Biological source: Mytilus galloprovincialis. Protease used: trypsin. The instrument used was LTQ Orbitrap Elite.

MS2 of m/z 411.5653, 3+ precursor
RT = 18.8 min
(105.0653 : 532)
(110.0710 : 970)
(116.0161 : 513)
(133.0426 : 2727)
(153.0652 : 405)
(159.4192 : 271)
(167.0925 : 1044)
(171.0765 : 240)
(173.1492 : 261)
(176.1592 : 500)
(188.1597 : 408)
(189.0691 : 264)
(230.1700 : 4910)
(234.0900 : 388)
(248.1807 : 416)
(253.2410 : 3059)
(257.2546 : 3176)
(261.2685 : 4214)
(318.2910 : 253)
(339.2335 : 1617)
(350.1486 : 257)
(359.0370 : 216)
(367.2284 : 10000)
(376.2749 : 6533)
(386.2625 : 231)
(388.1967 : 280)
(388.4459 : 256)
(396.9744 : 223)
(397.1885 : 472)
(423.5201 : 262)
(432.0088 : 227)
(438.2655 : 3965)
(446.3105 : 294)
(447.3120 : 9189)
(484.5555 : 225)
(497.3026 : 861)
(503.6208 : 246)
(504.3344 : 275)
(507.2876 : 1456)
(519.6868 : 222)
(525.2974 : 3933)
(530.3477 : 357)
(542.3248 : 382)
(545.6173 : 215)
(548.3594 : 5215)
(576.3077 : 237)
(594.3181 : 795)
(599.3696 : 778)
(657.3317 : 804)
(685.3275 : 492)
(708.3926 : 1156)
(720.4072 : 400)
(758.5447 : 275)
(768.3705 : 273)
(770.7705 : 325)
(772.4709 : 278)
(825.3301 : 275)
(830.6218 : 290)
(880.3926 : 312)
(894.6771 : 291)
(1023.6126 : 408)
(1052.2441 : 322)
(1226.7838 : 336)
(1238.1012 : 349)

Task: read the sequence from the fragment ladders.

Precursor m/z 411.5653 at 3+ works out to 1231.674 Da neutral mass.

y-ion ladder, read starting at the C-terminus, from H2O plus a proton (19.018):
y1 376.2749: +357.2571 = K(+229.16)
y2 447.3120: +71.0371 = A
y3 548.3594: +101.0474 = T
y4 708.3926: +160.0332 = C(+57.02)
Last y ion to whole peptide (MH+): 524.29 = a gap, left open

For the b series, read from the N-terminus and start from a proton (1.007):
b1 367.2284: +366.2211 = H with the terminal +229.16
b2 438.2655: +71.0371 = A
b3 525.2974: +87.0319 = S
b4 685.3275: +160.0301 = C(+57.02)
Last b ion to whole peptide (MH+, less water): 529.34 = a gap, left open

For the matched peptide, [TMT6plex]-HASC[Carbamidomethyl]TAK[TMT6plex], the calculated mass is 1231.675 Da.

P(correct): 0.99
Peaks accounted for: b1 = 367.2284; y2 = 447.3120; y1 = 376.2749; y3 = 548.3594; cleaved tag = 230.1700; b2 = 438.2655; b3 = 525.2974; immonium C(cam) = 133.0426; a1 = 339.2335; b3-H2O = 507.2876; y4 = 708.3926; immonium H = 110.0710; a3 = 497.3026; a4 = 657.3317; b4 = 685.3275; y3-H2O = 530.3477; b5-H2O = 768.3705